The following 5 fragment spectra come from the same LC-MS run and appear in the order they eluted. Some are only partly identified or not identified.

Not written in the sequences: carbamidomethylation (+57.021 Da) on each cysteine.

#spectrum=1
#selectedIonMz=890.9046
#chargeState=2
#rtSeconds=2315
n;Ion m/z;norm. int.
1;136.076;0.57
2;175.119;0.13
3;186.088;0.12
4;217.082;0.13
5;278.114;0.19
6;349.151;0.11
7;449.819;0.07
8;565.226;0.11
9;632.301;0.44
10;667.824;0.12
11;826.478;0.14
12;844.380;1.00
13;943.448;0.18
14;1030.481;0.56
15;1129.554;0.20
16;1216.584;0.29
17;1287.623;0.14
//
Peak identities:
175.119 → y1
632.301 → y6
844.380 → y8
943.448 → y9
1030.481 → y10
1129.554 → y11
1216.584 → y12
1287.623 → y13
217.082 → b2
565.226 → b5
186.088 → internal NA
278.114 → internal YN
349.151 → internal YNA
136.076 → imm. Y
Possible sequences:
1) TDYNASVSVPDSSGPER (almost certain)

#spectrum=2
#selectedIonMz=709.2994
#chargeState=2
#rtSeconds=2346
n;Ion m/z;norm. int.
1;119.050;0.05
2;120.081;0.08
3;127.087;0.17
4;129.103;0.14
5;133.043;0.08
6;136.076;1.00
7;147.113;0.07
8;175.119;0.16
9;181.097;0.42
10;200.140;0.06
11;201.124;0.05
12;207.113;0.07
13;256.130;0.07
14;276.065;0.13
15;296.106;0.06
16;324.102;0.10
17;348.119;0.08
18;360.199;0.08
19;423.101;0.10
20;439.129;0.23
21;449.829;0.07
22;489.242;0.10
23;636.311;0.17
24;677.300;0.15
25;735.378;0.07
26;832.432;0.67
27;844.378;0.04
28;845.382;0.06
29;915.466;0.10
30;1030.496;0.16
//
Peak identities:
175.119 → y1
360.199 → y3
489.242 → y4
636.311 → y5
735.378 → y6
832.432 → y7
324.102 → b2
439.129 → b3
915.466 → y8-64
1030.496 → y9-64
296.106 → a2
677.300 → precursor-64^2
276.065 → internal CD
423.101 → internal CDM(+15.99)
120.081 → imm. F
133.043 → imm. C(cam)
136.076 → imm. Y
Possible sequences:
1) YCDM(+15.99)PVFENAR (almost certain)

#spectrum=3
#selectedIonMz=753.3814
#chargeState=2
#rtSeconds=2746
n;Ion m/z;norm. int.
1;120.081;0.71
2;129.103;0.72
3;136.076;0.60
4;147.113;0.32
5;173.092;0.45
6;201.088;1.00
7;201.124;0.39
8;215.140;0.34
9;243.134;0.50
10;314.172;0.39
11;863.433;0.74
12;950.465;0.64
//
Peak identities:
147.113 → y1
863.433 → y7
950.465 → y8
201.088 → b2
314.172 → b3
129.103 → y1-18
173.092 → a2
201.124 → internal LS
215.140 → internal IE-28
243.134 → internal IE
136.076 → imm. Y
Possible sequences:
1) EAIELSPDNQYVK (highly likely)

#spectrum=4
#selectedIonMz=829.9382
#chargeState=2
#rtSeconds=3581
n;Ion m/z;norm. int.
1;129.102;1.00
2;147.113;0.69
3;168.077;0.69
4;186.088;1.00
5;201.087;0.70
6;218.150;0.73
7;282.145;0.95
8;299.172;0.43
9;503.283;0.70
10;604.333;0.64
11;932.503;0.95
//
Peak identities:
147.113 → y1
218.150 → y2
503.283 → y5
604.333 → y6
932.503 → y9
186.088 → b2
299.172 → b3
129.102 → y1-18
168.077 → b2-18
282.145 → b3-17
201.087 → internal EA
Possible sequences:
1) QGLEAEVSQLTGEVAK (highly likely)

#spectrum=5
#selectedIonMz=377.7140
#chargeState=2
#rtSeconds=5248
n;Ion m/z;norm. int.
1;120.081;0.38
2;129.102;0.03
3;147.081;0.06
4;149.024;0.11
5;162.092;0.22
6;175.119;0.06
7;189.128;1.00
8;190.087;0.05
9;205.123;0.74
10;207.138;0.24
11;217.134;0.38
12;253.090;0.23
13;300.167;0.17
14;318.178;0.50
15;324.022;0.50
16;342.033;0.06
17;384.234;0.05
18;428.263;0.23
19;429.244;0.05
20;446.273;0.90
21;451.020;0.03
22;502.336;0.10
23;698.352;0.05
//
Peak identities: no ion series assigned
Possible sequences: none found

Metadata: Sampled organism(s): Equus caballus. Synovial fluid treated with hyaluronidase and filtered; native or ProteoMiner-depleted; trypsin (plus Lys-C for depleted) digestion; nanoLC Q Exactive, 60, 90 or 120 min gradients. The sample: material: synovial fluid; extract: ProteoMiner depleted. Enzyme: trypsin. The instrument used was Q Exactive.